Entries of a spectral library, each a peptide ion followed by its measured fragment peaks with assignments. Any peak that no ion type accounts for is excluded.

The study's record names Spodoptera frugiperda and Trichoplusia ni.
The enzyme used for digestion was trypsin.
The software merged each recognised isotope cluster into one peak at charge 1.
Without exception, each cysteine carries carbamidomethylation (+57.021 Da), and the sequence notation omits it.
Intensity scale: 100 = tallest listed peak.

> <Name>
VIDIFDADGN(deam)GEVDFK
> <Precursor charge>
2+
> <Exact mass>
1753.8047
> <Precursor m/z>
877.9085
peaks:
[120.081, 9] "F immonium", [185.165, 44] "a2+", [213.161, 19] "b2+", [328.187, 100] "b3+", [508.278, 11] "y4+", [694.340, 45] "y6+", [866.394, 42] "y8+", [981.413, 18] "y9+", [1167.487, 18] "y11+", [1314.548, 37] "y12+"
//
Confidence in the match: 0.98

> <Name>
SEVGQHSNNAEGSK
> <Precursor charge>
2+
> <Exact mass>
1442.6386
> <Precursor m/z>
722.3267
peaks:
[129.102, 18] "y1-H2O+", [147.113, 16] "y1+", [189.088, 12] "a2+", [217.082, 84] "b2+", [234.146, 30] "y2+", [291.167, 50] "y3+", [316.150, 10] "b3+", [472.219, 18] "y9++", [491.249, 14] "y5+", [564.754, 16] "y11++"
[605.291, 18] "y6+", [638.282, 16] "b6+", [713.823, 21] "parent-NH3++", [806.363, 81] "y8+", [943.426, 100] "y9+", [1128.498, 23] "y11+", [1153.475, 17] "b11+", [1227.571, 64] "y12+"
//
Confidence in the match: 0.99

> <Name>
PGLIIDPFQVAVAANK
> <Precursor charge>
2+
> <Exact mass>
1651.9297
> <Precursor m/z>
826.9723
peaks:
[120.081, 4] "F immonium", [129.103, 7] "y1-H2O+", [130.087, 4] "y1-NH3+", [155.081, 45] "b2+", [240.170, 6] "a3+", [261.156, 6] "y2+", [268.166, 100] "b3+", [353.254, 49] "a4+", [373.188, 17] "PFQ internal", [381.250, 38] "b4+"
[403.229, 10] "y4+", [472.256, 7] "PFQV internal", [488.213, 7] "DPFQ internal", [494.336, 11] "b5+", [502.302, 9] "y5+", [543.296, 6] "PFQVA internal", [573.334, 19] "y6+", [609.362, 32] "b6+", [642.359, 8] "PFQVAV internal", [672.406, 6] "y7+"
[1044.590, 80] "y10+", [1159.616, 49] "y11+", [1272.698, 40] "y12+"
//
Confidence in the match: 0.99